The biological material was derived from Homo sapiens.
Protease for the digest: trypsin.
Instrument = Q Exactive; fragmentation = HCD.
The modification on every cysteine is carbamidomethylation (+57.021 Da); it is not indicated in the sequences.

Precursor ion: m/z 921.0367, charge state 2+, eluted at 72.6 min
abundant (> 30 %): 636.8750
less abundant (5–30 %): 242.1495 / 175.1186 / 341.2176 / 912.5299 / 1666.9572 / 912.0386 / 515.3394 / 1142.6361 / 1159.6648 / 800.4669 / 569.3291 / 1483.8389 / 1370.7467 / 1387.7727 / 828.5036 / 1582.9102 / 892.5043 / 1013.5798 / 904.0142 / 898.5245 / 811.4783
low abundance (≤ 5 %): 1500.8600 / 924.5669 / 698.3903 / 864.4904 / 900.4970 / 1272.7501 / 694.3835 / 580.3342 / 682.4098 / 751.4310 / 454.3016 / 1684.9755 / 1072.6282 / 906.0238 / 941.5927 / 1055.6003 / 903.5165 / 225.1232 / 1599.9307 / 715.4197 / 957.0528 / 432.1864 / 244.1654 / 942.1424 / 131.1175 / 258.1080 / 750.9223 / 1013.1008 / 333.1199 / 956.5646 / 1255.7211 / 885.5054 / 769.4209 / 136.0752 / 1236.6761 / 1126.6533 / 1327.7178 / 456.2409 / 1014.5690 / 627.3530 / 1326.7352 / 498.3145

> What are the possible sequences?
IQVIDISMILAEAIRR (confidence 99%)

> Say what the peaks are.
175.1186 → y(1)
225.1232 → b(2)-NH3
242.1495 → b(2)
341.2176 → b(3)
454.3016 → b(4)
498.3145 → y(4)-NH3
515.3394 → y(4)
569.3291 → b(5)
580.3342 → y(10)++
627.3530 → y(5)-NH3
636.8750 → y(11)++
682.4098 → b(6)
694.3835 → y(12)++
698.3903 → y(6)-NH3
715.4197 → y(6)
751.4310 → b(7)-H2O
800.4669 → y(14)++
811.4783 → y(7)-NH3
828.5036 → y(7)
864.4904 → y(15)++
912.0386 → parent-H2O++
912.5299 → parent-NH3++
924.5669 → y(8)-NH3
941.5927 → y(8)
1013.5798 → b(9)
1055.6003 → y(9)-NH3
1072.6282 → y(9)
1126.6533 → b(10)
1142.6361 → y(10)-NH3
1159.6648 → y(10)
1255.7211 → y(11)-NH3
1272.7501 → y(11)
1326.7352 → b(12)
1370.7467 → y(12)-NH3
1387.7727 → y(12)
1483.8389 → y(13)-NH3
1500.8600 → y(13)
1582.9102 → y(14)-NH3
1599.9307 → y(14)
1666.9572 → b(15)

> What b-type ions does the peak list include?
b2, b3, b4, b5, b6, b9, b10, b12 and b15.

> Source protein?
Ribose-phosphate pyrophosphokinase 1 (PRPS1, P60891), residues 287 to 302 (not unique: other genes encoding it, 1).